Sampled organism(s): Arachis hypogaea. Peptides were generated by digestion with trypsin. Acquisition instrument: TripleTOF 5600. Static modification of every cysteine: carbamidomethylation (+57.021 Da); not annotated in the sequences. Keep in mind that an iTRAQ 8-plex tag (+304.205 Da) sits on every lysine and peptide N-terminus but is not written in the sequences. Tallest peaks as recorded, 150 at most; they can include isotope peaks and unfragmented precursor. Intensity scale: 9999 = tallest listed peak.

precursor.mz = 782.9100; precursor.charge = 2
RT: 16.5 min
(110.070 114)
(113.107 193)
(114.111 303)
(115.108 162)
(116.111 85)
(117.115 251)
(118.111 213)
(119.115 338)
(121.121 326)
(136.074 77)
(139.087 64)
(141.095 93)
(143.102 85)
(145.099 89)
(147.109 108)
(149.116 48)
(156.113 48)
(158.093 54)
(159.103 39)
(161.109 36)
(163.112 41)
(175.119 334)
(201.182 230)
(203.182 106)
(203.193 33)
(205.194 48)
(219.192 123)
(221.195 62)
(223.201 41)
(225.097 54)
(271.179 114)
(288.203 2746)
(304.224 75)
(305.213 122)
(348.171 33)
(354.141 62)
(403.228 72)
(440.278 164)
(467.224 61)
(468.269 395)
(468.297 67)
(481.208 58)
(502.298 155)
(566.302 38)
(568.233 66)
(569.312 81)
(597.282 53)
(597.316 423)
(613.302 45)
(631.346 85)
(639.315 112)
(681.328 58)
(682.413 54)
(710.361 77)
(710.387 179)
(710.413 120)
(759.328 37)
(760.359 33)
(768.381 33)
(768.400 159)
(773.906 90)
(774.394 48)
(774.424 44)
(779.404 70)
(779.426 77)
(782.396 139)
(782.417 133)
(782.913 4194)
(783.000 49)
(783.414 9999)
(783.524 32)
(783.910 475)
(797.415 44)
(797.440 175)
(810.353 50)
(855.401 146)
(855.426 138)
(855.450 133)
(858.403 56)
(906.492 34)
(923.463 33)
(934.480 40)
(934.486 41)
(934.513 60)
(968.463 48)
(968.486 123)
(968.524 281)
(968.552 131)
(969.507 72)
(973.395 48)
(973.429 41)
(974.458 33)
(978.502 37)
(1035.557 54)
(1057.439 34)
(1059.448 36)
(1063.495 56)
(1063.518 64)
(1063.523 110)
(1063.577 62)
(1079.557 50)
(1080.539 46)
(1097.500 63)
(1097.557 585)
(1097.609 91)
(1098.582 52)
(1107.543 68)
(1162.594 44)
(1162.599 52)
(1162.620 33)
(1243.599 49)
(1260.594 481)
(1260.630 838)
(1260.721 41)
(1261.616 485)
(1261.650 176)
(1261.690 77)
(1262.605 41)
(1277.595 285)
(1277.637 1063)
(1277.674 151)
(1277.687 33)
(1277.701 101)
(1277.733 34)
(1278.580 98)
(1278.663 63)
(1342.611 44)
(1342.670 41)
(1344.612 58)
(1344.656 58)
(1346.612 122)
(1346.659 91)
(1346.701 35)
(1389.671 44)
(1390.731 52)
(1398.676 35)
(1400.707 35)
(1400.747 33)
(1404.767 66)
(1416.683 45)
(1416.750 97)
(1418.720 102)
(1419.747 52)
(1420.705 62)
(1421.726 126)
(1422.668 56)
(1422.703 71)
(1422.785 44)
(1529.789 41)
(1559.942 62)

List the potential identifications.
1. YELSHEVDLR (0.99)

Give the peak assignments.
- 110.070: Imm-H
- 113.107: reporter
- 114.111: reporter
- 115.108: reporter
- 116.111: reporter
- 117.115: reporter
- 118.111: reporter
- 119.115: reporter
- 121.121: reporter
- 136.074: Imm-Y
- 158.093: y1-NH3
- 175.119: y1
- 225.097: internal SH
- 271.179: y2-NH3
- 288.203: y2
- 305.213: tag ion
- 354.141: internal SHE
- 403.228: y3
- 440.278: a1
- 467.224: internal ELSH
- 468.269: b1
- 481.208: internal HEVD
- 502.298: y4
- 597.316: b2
- 631.346: y5
- 639.315: b8++
- 682.413: a3
- 710.413: b3
- 768.400: y6
- 773.906: precursor-H2O++
- 774.394: precursor-NH3++
- 779.426: b4-H2O
- 782.913: precursor++
- 797.440: b4
- 855.426: y7
- 934.486: b5
- 968.524: y8
- 1063.523: b6
- 1079.557: y9-H2O
- 1080.539: y9-NH3
- 1097.557: y9
- 1162.599: b7
- 1277.637: b8
- 1390.731: b9

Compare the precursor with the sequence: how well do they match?
Theory gives m/z 782.9173; the error is then -9.3 ppm.